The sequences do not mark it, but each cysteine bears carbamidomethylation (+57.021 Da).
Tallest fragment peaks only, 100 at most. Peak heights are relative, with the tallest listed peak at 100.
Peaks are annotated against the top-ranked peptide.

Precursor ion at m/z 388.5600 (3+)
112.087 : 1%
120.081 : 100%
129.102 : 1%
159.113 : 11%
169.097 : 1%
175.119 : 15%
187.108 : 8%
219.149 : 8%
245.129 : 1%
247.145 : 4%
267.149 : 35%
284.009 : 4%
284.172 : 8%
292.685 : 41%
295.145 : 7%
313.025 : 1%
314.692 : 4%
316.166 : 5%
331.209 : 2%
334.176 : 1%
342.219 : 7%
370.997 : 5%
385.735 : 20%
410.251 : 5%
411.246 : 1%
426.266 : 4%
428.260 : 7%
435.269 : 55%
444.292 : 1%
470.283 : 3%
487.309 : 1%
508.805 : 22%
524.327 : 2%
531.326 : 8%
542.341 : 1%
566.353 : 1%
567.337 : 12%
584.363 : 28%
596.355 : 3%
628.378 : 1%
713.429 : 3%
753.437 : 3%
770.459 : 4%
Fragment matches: 175.12 [y1], 487.31 [y4], 584.36 [y5], 292.69 [y5^2], 342.22 [y6^2], 770.46 [y7], 385.74 [y7^2], 435.27 [y8^2], 508.81 [y9^2], 295.15 [b2], 470.28 [y4-NH3], 567.34 [y5-NH3], 284.17 [y5-NH3^2], 753.44 [y7-NH3], 426.27 [y8-H2O^2], 267.15 [a2], 159.11 [internal VS-CO], 169.10 [internal VS-H2O], 187.11 [internal VS], 219.15 [internal FV-CO], 247.15 [internal FV], 316.17 [internal FVS-H2O], 334.18 [internal FVS], 410.25 [internal PGVR], 112.09 [imm. R-NH3], 120.08 [imm. F]
Ranking: {"FFVSVPGVRR": "confident"}
Chemical formula: C55H86N16O12
Calculated mass: 1162.6611 Da
Explained intensity: 90%
Protein match: Zinc finger protein 669 (ZNF669, Q96BR6)
Position in protein: 230-239
Taxon: Homo sapiens

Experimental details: The sample derives from Homo sapiens. Digest: trypsin. Note that fragmentation was by HCD.